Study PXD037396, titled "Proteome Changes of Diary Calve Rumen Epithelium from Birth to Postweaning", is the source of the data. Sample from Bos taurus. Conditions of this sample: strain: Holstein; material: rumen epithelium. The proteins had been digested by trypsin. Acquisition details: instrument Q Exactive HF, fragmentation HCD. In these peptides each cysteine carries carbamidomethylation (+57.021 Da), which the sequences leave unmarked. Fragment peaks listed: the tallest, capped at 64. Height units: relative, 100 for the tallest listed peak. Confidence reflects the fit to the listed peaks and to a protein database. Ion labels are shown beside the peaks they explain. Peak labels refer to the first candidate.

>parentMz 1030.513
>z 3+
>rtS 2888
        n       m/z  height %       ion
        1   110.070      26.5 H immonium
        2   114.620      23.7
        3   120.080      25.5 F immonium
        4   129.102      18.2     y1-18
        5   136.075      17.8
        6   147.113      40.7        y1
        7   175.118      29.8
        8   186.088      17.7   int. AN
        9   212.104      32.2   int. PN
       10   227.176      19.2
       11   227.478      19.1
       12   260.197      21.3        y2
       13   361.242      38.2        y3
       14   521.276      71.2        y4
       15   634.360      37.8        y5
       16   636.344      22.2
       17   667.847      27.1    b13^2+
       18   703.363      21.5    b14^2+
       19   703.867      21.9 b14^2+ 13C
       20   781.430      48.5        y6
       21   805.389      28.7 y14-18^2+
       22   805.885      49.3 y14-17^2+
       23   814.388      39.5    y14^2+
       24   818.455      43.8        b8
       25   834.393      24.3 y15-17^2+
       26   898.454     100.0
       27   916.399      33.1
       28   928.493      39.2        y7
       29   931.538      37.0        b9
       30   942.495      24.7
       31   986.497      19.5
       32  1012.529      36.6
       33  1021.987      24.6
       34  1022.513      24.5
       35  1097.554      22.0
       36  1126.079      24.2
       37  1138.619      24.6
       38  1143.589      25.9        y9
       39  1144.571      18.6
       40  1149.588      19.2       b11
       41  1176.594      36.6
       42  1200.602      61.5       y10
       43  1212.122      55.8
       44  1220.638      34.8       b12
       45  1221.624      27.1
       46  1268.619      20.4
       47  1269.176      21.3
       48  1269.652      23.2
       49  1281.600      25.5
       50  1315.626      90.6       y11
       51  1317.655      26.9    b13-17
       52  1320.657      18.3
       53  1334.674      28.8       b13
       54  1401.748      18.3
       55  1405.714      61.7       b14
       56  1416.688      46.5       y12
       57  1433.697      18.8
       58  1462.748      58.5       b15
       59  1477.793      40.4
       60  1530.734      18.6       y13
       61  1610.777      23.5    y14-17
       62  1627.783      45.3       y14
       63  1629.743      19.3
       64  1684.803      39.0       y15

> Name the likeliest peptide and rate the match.
LKHEGPGVLSMANAGPNTN(+0.98)GSQFFICTIK
Conf.: confident

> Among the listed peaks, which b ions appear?
b8, b9, b11, b12, b13, b14 and b15.

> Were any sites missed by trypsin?
missed=1; after K2.

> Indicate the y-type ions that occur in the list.
y1, y2, y3, y4, y5, y6, y7, y9, y10, y11, y12, y13, y14 and y15.